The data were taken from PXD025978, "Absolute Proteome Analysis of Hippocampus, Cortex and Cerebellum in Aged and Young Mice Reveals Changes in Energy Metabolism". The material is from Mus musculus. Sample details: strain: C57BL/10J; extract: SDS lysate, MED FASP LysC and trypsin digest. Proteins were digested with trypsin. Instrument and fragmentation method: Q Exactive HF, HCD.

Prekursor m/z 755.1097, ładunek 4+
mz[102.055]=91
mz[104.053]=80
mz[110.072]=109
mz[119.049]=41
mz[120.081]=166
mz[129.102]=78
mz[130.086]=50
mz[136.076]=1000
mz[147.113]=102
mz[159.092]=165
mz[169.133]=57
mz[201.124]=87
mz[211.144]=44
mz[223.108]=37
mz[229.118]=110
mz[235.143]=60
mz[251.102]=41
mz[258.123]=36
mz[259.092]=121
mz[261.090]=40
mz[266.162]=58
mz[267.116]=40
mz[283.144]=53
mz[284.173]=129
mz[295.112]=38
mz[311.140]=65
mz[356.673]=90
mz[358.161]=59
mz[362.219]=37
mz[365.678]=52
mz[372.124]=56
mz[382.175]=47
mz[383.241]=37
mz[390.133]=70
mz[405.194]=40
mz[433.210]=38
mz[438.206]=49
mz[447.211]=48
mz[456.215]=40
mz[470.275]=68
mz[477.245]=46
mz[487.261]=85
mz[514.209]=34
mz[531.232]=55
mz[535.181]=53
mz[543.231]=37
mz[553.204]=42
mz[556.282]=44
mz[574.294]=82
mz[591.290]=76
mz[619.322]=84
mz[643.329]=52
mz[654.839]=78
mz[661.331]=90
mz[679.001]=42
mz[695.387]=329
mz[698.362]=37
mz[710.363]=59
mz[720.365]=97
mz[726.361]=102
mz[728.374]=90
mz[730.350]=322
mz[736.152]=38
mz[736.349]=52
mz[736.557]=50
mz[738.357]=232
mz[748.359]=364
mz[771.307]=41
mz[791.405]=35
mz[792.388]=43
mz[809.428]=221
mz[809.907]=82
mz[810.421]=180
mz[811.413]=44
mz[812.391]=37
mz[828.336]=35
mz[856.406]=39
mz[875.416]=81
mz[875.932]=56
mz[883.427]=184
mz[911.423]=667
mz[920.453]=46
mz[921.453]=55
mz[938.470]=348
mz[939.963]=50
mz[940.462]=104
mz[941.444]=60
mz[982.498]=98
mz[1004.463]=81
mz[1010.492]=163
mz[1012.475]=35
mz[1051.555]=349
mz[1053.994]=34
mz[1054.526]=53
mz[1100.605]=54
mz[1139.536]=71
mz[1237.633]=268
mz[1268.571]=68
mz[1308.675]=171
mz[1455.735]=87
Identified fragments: 147.11 = y1, 284.17 = y2, 383.24 = y3, 470.28 = y4, 695.39 = y6, 809.43 = y7, 938.47 = y8, 1051.56 = y9, 1237.63 = y10, 619.32 = y10^2, 1308.68 = y11, 654.84 = y11^2, 1455.74 = y12, 728.37 = y12^2, 809.91 = y13^2, 875.42 = y14^2, 1004.46 = y16^2, 1053.99 = y17^2, 487.26 = b5, 574.29 = b6, 661.33 = b7, 748.36 = b8, 911.42 = b9, 456.22 = b9^2, 1010.49 = b10, 1139.54 = b11, 1268.57 = b12, 129.10 = y1-H2O, 130.09 = y1-NH3, 266.16 = y2-H2O, 920.45 = y8-H2O, 921.45 = y8-NH3, 556.28 = b6-H2O, 730.35 = b8-H2O, 365.68 = b8-H2O^2, 447.21 = b9-H2O^2, 720.37 = a8, 883.43 = a9, 982.50 = a10, 201.12 = internal-VE-CO, 223.11 = internal-SY-CO, 229.12 = internal-VE, 251.10 = internal-SY, 258.12 = internal-AW, 259.09 = internal-EE, 261.09 = internal-EM, 267.12 = internal-MY-CO, 283.14 = internal-YF-CO, 295.11 = internal-MY, 311.14 = internal-YF, 358.16 = internal-VEE, 372.12 = internal-EEM-H2O, 382.18 = internal-YFA, 390.13 = internal-EEM, 405.19 = internal-FAW, 102.06 = imm. E, 104.05 = imm. M, 110.07 = imm. H, 120.08 = imm. F, 136.08 = imm. Y, 159.09 = imm. W
Peptide call: SRSGVSSSYVEEMYFAWLENPQSVHK 99%
Monoisotopic mass: 3016.4025 Da | Bonds covered: 20 of 25 | From protein: 2-oxoglutarate dehydrogenase-like, mitochondrial (Ogdhl, E9Q7L0) | Protein positions: 43-68 | Protein's organism: Mus musculus | Observed mass: 3016.410 Da | Residues whose order the peaks leave open: S1-V5, P21-Q22